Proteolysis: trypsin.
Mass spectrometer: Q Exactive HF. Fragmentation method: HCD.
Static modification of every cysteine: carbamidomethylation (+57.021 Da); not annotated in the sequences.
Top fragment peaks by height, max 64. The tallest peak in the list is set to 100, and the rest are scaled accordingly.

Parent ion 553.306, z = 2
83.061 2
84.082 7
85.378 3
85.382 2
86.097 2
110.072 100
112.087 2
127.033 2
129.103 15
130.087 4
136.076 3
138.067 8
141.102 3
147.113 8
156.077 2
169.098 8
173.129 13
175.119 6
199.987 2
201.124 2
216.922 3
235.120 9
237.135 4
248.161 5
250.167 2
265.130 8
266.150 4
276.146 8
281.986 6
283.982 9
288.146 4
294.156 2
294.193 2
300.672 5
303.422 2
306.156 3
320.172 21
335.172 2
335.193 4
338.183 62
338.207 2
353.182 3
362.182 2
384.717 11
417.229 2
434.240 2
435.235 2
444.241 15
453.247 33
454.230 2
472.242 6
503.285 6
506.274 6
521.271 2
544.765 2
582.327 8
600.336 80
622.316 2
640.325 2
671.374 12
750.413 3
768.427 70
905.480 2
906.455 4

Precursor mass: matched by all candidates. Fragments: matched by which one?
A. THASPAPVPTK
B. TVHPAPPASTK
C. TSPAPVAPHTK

B, peptide TVHPAPPASTK. Compare the matched b and y ions: 2 for A, 15 for B and 3 for C.

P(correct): 0.99
Annotated peaks:
84.082 immonium K-NH3
110.072 immonium H
129.103 y1-H2O
130.087 y1-NH3
141.102 internal-PA-CO
147.113 y1
169.098 internal-PA
173.129 a2
201.124 b2
235.120 internal-HP
237.135 internal-VH
248.161 y2
266.150 internal-PAP
300.672 y6++
306.156 internal-HPA
320.172 b3-H2O
335.193 y3
338.183 b3
353.182 internal-PPAS
384.717 y8++
417.229 b4-H2O
434.240 internal-PAPPA
435.235 b4
444.241 y9-H2O++
453.247 y9++
454.230 internal-PPAST
503.285 y5
506.274 b5
521.271 internal-PAPPAS
582.327 y6-H2O
600.336 y6
671.374 y7
750.413 y8-H2O
768.427 y8
905.480 y9